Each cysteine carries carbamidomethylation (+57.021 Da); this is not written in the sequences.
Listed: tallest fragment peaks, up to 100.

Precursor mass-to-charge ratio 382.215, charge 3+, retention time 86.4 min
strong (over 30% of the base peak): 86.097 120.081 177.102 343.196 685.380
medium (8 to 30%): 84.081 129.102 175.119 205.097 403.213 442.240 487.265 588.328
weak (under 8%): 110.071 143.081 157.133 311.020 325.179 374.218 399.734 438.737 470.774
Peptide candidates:
- GFAAIPGKPMR (secure)
Calculated mass: 1143.6223 Da; Matched intensity: 90%; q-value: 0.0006; Species: Pseudomonas putida; Measured neutral mass: 1143.623 Da
Labelled peaks: 175.119 y1, 403.213 y3, 588.328 y5, 685.380 y6, 343.196 y6++, 399.734 y7++, 470.774 y9++, 205.097 b2, 442.240 b5-H2O, 177.102 a2, 143.081 int(AA), 84.081 immonium K-NH3, 86.097 immonium L/I, 120.081 immonium F

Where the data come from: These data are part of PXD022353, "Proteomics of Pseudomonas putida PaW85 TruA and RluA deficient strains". The biological material was derived from Pseudomonas putida KT2440. Sample conditions: strain: PaW85 (KT2440 isogenic); material: whole cells; genotype: rluA deletion; medium: M9 glucose + casamino acids; time: mid-log phase. The protein sample was treated with trypsin for digestion. Acquisition was done on LTQ Orbitrap XL.